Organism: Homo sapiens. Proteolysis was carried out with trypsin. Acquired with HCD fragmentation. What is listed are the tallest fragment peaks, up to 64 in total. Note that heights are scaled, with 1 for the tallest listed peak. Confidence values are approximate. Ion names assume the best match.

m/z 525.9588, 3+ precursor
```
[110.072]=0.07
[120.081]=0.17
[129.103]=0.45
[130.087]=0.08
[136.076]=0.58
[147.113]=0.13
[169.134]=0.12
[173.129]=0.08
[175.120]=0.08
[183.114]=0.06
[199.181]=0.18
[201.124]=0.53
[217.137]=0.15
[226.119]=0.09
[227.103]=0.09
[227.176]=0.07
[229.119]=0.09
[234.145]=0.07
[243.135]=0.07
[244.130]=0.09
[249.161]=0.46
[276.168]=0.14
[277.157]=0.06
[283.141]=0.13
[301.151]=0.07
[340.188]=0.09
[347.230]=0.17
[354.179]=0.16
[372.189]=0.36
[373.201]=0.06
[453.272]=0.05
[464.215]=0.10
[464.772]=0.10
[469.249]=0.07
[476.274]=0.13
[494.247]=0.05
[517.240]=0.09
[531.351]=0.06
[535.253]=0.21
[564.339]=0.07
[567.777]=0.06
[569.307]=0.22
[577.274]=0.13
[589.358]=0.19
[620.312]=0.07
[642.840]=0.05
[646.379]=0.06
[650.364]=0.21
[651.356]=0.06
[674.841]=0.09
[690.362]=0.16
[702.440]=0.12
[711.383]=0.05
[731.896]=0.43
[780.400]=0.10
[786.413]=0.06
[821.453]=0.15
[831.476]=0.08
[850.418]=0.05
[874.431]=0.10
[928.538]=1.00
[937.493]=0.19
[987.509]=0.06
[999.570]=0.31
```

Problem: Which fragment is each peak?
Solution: 147.113 is y1; 347.230 is y3; 476.274 is y4; 589.358 is y5; 702.440 is y6; 831.476 is y7; 928.538 is y8; 464.772 is y8^2+; 999.570 is y9; 564.339 is y10^2+; 650.364 is y12^2+; 731.896 is y13^2+; 277.157 is b2; 373.201 is b7^2+; 874.431 is b8; 987.509 is b9; 129.103 is y1-18; 130.087 is y1-17; 249.161 is a2; 173.129 is internal-SL-28; 183.114 is internal-SL-18; 199.181 is internal-II-28; 201.124 is internal-SL; 227.103 is internal-PE; 227.176 is internal-II; 243.135 is internal-EI; 244.130 is internal-DK; 301.151 is internal-GDK; 340.188 is internal-PEI; 372.189 is internal-GDKA; 453.272 is internal-PEII; 464.215 is internal-YGDK; 136.076 is imm(Y)

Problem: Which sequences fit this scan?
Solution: IYGDKAPEIIESLK (0.99)

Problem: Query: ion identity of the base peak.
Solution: Identity of m/z 928.538: y8 - the last 8 residues (PEIIESLK), charge 1+.

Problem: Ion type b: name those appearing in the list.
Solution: b2, b7, b8 and b9.

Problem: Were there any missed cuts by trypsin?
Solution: Missed sites: 1, after K5.